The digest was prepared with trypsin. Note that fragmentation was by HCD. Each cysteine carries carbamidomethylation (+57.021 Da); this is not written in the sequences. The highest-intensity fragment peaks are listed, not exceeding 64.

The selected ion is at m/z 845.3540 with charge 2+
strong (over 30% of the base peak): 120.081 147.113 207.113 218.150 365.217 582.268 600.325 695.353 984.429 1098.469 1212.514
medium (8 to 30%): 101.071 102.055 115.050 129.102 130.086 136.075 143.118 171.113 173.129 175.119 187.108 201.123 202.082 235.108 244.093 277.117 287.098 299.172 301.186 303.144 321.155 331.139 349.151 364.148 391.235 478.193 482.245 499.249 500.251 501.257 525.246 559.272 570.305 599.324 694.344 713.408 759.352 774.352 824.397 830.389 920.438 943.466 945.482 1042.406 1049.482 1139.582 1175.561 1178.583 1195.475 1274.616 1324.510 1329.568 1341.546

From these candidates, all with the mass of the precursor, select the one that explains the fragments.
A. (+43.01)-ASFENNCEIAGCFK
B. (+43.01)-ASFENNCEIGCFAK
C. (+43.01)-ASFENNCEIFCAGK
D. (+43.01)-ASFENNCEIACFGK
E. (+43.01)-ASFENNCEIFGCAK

Chosen: B ((+43.01)-ASFENNCEIGCFAK).

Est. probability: 99%
Peak annotations:
ion	m/z
y(1)	147.113
y(2)	218.150
y(3)	365.217
y(4)	525.246
y(5)	582.268
y(6)	695.353
y(7)	824.397
y(8)	984.429
y(9)	1098.469
y(10)	1212.514
y(11)	1341.546
b(1)	115.050
b(2)	202.082
b(3)	349.151
b(4)	478.193
y(1)-H2O	129.102
y(1)-NH3	130.086
y(2)-NH3	201.123
y(10)-NH3	1195.475
b(3)-H2O	331.139
a(3)	321.155
int(IG-CO)	143.118
int(IG)	171.113
int(SF-CO)	207.113
int(SF)	235.108
int(EN)	244.093
int(FE)	277.117
int(SFE)	364.148
imm E	102.055
imm F	120.081